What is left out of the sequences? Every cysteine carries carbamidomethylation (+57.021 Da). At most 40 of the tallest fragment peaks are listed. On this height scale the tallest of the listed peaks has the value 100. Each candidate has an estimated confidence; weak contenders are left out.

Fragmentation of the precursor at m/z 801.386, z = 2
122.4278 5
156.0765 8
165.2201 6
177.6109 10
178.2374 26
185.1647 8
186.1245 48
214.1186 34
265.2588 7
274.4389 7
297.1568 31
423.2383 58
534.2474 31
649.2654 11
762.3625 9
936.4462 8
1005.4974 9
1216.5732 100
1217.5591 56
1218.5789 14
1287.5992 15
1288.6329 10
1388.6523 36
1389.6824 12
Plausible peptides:
1. NVTAPDELIDQACR, probability 0.90
Modified residues: only the fixed ones
Matched intensity: 56%
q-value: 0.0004
Protein match: Pseudouridylate synthase 7 homolog (LOC113495350, A0A7E5VNC8)
Protein positions: 336-349
Organism: Trichoplusia ni
Observed mass: 1600.757 Da
Order taken from the database: N1-V2, P5-L8, Q11-R14
Annotated peaks: 186.1245 a2, 214.1186 b2, 297.1568 b3-18, 534.2474 y4, 649.2654 y5, 762.3625 y6, 1216.5732 y10, 1287.5992 y11, 1388.6523 y12

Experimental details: Species in the dataset: Spodoptera frugiperda and Trichoplusia ni. Conditions of this sample: strain: High Five; material: cells; extract: tryptic peptides, high pH reversed-phase prefractionated; method: MaxQuant Andromeda peak list, HCD FTMS. Digestion was done with trypsin. Where isotope peaks gave a fragment's charge, it was converted to its singly charged m/z.